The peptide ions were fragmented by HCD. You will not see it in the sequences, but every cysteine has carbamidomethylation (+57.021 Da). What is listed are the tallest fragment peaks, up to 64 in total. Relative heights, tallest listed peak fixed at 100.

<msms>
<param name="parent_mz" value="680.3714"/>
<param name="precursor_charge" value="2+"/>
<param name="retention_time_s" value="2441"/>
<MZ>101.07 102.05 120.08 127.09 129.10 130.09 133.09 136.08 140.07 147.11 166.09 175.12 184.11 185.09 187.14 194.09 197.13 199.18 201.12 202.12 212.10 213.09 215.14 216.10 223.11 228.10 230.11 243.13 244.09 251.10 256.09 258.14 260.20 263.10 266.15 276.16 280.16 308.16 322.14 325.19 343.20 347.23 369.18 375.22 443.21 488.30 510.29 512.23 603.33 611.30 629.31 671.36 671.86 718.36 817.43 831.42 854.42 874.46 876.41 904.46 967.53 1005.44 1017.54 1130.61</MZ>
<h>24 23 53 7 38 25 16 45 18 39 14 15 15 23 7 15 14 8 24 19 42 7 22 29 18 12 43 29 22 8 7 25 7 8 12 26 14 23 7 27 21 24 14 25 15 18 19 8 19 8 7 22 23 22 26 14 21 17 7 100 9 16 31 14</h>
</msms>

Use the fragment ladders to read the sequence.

Neutral precursor mass: 1358.728 Da, from m/z 680.3714 at charge 2+.

y ladder, read from the C-terminal end, beginning with water plus a proton (19.018):
y1 147.11: +128.09 = K
y2 276.16: +129.05 = E
y3 375.22: +99.06 = V
y4 488.30: +113.08 = L/I
y5 603.33: +115.03 = D
y6 718.36: +115.03 = D
y7 817.43: +99.07 = V
y8 904.46: +87.03 = S
y9 1017.54: +113.08 = L/I
Step from the final y ion to the whole peptide (MH+): 342.20 = tentatively R + W, order unknown

We read the b series from the N-terminus, starting from a proton (1.007):
b2 230.11: +229.10 = tentatively Q + T, order unknown
b3 343.20: +113.09 = L/I

From these steps alone: <gap 229.10>LLSVDDLVEK. L is written for L/I.

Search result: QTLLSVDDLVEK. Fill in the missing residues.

229.10 = QT (calculated 229.106)
The peptide's calculated mass is 1358.729 Da.

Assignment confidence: confident
Peaks accounted for: 101.07: a1; 102.05: immonium E; 129.10: y1-H2O; 130.09: y1-NH3; 147.11: y1; 187.14: internal TL-CO; 197.13: internal TL-H2O; 201.12: internal LS; 202.12: a2; 212.10: b2-H2O; 213.09: b2-NH3; 215.14: internal TL; 230.11: b2; 258.14: y2-H2O; 276.16: y2; 325.19: b3-H2O; 343.20: b3; 375.22: y3; 443.21: internal VDDL; 488.30: y4; 603.33: y5; 671.36: prec-H2O++; 671.86: prec-NH3++; 718.36: y6; 817.43: y7; 854.42: b8-H2O; 904.46: y8; 1017.54: y9